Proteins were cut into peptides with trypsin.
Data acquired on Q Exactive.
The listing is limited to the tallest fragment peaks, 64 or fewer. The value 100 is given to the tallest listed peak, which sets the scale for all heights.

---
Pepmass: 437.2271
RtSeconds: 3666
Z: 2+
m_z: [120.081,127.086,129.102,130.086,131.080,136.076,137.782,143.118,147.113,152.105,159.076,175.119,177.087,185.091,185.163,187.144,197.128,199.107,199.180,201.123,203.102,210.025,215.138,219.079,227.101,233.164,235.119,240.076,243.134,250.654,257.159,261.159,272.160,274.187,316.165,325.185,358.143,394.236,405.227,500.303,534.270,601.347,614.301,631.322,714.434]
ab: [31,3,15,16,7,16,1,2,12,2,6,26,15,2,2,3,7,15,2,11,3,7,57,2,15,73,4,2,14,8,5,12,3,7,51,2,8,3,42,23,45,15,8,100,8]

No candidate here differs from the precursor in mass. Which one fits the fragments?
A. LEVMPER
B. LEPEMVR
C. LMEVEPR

Chosen: B (LEPEMVR). b and y ions matched in the spectrum: 4 for A, 7 for B and 1 for C.

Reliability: 0.99
Annotated peaks: 175.119 y1 +R; 274.187 y2 +V; 405.227 y3 +M; 534.270 y4 +E; 631.322 y5 +P; 316.165 y5²⁺; 243.134 b2 +LE; 257.159 y2-NH3; 614.301 y5-NH3; 215.138 a2; 199.107 int. EP-CO; 227.101 int. EP; 358.143 int. PEM